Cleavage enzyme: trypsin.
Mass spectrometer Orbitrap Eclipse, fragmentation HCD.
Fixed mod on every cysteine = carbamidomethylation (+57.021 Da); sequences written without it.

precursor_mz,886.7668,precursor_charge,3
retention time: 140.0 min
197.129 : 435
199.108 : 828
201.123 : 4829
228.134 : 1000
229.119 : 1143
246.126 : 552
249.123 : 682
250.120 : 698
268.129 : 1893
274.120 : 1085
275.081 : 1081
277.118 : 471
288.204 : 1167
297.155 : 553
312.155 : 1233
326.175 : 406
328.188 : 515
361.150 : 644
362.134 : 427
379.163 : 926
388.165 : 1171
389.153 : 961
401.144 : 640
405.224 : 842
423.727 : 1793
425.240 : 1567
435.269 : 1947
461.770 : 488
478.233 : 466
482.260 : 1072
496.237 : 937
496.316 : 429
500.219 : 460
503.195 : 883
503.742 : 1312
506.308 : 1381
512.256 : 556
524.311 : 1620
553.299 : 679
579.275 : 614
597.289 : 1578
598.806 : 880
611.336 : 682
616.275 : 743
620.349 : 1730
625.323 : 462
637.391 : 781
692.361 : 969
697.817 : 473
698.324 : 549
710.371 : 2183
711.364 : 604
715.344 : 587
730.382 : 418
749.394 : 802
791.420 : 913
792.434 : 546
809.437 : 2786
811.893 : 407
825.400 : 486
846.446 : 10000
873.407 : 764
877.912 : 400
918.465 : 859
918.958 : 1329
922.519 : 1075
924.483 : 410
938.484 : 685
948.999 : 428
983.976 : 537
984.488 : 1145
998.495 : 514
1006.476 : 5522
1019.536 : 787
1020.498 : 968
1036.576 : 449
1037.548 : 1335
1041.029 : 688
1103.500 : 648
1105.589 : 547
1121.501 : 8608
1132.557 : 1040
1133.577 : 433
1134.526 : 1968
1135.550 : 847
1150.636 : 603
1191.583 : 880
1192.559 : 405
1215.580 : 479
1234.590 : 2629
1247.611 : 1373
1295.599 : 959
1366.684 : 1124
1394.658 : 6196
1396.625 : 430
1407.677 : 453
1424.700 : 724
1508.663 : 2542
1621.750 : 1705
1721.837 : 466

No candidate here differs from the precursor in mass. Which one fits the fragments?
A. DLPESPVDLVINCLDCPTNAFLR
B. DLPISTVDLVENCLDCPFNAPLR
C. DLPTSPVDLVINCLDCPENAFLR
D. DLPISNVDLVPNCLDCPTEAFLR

The peptide is DLPTSPVDLVINCLDCPENAFLR (C).

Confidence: 99%
Assigned peaks: 197.129 -> PV internal; 199.108 -> PT internal; 201.123 -> a2; 228.134 -> IN internal; 229.119 -> b2; 246.126 -> CL-CO internal; 274.120 -> CL internal; 275.081 -> NC internal; 288.204 -> y2; 312.155 -> PVD internal; 326.175 -> b3; 328.188 -> VDL internal; 388.165 -> INC internal; 423.727 -> y7++; 425.240 -> PVDL internal; 435.269 -> y3; 482.260 -> PTSPV internal; 496.237 -> b5-H2O; 503.195 -> NCLD internal; 503.742 -> y8++; 506.308 -> y4; 524.311 -> PVDLV internal; 597.289 -> PTSPVD internal; 620.349 -> y5; 637.391 -> PVDLVI internal; 692.361 -> b7-H2O; 697.817 -> y11++; 698.324 -> y11++ iso1; 710.371 -> b7; 749.394 -> y6; 825.400 -> b8; 846.446 -> y7; 938.484 -> b9; 1006.476 -> y8; 1019.536 -> b10-H2O; 1037.548 -> b10; 1103.500 -> y9-H2O; 1121.501 -> y9; 1150.636 -> b11; 1215.580 -> y21++; 1234.590 -> y10; 1407.677 -> b13-NH3; 1424.700 -> b13; 1508.663 -> y12; 1621.750 -> y13